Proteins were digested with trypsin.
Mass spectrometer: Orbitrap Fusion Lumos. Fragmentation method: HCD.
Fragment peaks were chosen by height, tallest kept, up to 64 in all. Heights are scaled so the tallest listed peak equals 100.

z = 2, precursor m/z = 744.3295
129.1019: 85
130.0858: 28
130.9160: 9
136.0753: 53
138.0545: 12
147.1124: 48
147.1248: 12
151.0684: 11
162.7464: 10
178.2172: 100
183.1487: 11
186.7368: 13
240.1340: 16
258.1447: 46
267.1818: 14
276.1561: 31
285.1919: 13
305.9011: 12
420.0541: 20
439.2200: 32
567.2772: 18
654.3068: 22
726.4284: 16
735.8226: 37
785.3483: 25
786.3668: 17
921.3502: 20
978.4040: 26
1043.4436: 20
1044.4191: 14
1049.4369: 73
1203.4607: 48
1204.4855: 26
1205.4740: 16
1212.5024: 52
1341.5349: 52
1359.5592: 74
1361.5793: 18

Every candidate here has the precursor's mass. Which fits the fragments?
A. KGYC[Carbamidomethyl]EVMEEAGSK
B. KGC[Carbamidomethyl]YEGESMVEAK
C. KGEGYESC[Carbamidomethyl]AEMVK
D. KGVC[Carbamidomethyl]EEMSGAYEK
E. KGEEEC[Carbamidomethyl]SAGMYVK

Option D: KGVC[Carbamidomethyl]EEMSGAYEK. Compare the matched b and y ions: 3 for A, 3 for B, 3 for C, 14 for D and 3 for E.

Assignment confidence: 99%
Explained peaks: {"y1-H2O": 129.1019, "y1-NH3": 130.0858, "immonium Y": 136.0753, "y1": 147.1124, "y2-H2O": 258.1447, "b3-H2O": 267.1818, "y2": 276.1561, "b3": 285.1919, "y3": 439.2200, "y5": 567.2772, "y6": 654.3068, "p-NH3^2+": 735.8226, "y7": 785.3483, "b9": 978.4040, "y9": 1043.4436, "b10": 1049.4369, "y10": 1203.4607, "b11": 1212.5024, "b12": 1341.5349, "y12": 1359.5592}